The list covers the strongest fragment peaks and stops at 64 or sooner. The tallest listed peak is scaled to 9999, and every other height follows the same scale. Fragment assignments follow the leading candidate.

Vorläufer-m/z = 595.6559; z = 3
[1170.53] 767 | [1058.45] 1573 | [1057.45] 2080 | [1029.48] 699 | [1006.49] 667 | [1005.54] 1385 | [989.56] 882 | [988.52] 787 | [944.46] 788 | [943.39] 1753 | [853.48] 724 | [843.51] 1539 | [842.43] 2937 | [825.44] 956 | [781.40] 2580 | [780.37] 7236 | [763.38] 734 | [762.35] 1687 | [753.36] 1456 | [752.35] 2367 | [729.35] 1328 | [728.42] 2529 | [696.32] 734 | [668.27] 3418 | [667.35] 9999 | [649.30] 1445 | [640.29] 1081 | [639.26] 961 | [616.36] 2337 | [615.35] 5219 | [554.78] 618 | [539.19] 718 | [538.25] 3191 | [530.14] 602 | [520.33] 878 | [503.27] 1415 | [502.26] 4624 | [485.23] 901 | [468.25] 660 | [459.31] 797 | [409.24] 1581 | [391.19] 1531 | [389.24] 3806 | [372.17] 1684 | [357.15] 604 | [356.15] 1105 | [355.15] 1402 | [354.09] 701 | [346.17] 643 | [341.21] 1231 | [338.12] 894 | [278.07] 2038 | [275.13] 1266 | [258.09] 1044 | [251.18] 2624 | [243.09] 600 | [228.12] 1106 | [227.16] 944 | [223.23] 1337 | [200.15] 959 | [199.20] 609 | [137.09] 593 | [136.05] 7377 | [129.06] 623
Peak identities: y1-H2O+ (129.06) | imm(Y) (136.05) | a2+ (223.23) | b2+ (251.18) | y2-NH3+ (258.09) | y2+ (275.13) | b3+ (338.12) | y3-NH3+ (372.17) | y3+ (389.24) | b4-H2O+ or b7++ (391.19) | b4+ (409.24) | y4-NH3+ (485.23) | y4+ (502.26) | b9-H2O++ or b5-H2O+ (520.33) | b5+ (538.25) | b5+ M+1 (539.19) | y5+ (615.35) | y5+ M+1 (616.36) | a6+ (639.26) | b6-H2O+ (649.30) | b6+ (667.35) | b6+ M+1 (668.27) | y6+ (728.42) | y6+ M+1 (729.35) | b7-H2O+ (762.35) | b7-H2O+ M+1 (763.38) | b7+ (780.37) | b7+ M+1 (781.40) | y7-NH3+ (825.44) | y7+ (842.43) | y7+ M+1 (843.51) | b8+ (943.39) | b8+ M+1 (944.46) | y8-NH3+ (988.52) | y8+ (1005.54) | y8+ M+1 (1006.49) | b9+ (1057.45) | b9+ M+1 (1058.45) | b10+ (1170.53)
Putative peptide: HLSAEEIYNLLLNQK
Certainty: 99%
PTMs: none | Elemental formula: C80H129N21O25 | Calculated monoisotopic mass: 1783.9468 Da | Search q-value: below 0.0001 | From protein: Ferric uptake regulator, Fur family (Tery_3404, Q10Z19) | Taxon: Trichodesmium erythraeum | Neutral mass: 1783.946 Da | Order taken from the database: H1-L2, Q14-K15

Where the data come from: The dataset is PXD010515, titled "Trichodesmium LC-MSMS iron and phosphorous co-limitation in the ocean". Source species: Trichodesmium erythraeum IMS101. Experimental condition: strain: IMS101. Proteins were subjected to digestion with trypsin. Measurements were performed with Orbitrap Fusion as the instrument. Low-resolution MS/MS; allow 0.5 m/z on fragment masses.